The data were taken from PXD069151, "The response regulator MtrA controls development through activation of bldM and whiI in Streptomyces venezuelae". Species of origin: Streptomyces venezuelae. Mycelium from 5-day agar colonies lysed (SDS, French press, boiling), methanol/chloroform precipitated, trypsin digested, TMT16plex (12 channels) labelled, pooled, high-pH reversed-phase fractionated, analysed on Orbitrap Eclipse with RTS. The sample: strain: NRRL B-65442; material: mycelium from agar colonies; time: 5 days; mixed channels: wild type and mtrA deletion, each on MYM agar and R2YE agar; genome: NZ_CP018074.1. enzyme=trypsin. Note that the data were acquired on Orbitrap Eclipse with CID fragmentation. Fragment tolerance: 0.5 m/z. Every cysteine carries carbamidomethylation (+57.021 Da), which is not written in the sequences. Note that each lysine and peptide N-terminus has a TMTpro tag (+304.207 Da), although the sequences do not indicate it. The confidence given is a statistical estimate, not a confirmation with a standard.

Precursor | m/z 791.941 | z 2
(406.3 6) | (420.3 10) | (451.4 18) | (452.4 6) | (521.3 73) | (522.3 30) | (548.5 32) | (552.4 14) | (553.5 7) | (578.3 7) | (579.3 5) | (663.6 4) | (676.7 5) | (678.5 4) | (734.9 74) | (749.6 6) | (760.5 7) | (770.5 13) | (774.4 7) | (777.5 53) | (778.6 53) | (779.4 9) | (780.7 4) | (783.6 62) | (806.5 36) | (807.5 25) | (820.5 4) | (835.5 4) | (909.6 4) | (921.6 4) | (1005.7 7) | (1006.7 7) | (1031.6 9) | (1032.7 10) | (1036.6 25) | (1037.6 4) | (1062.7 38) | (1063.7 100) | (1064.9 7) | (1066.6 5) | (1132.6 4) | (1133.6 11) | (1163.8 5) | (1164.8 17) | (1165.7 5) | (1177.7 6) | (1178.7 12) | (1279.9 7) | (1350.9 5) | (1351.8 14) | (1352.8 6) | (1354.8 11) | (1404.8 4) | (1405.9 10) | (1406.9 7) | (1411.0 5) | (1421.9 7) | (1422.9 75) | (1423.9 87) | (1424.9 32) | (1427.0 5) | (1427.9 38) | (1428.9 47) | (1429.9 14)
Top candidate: TDGPMPQTK
Estimated probability: 99%
PTMs: only the fixed ones; Elemental formula: C56[13C]14H117N13[15N]4O21S; Monoisotopic mass: 1581.8682 Da; Share of listed intensity explained: 26%; Bonds covered: 6 of 8; Organism: Streptomyces venezuelae; Specificity: one end was not made by the enzyme; Order not shown by the fragments: P4-M5, P6-Q7
Fragment annotation: [(406.3, "b1"), (451.4, "y1"), (452.4, "y1 iso1"), (521.3, "b2"), (522.3, "b2 iso1"), (552.4, "y2"), (553.5, "y2 iso1"), (578.3, "b3"), (760.5, "y4-NH3"), (777.5, "y4"), (806.5, "b5"), (1005.7, "y6"), (1031.6, "b7"), (1062.7, "y7"), (1132.6, "b8"), (1177.7, "y8")]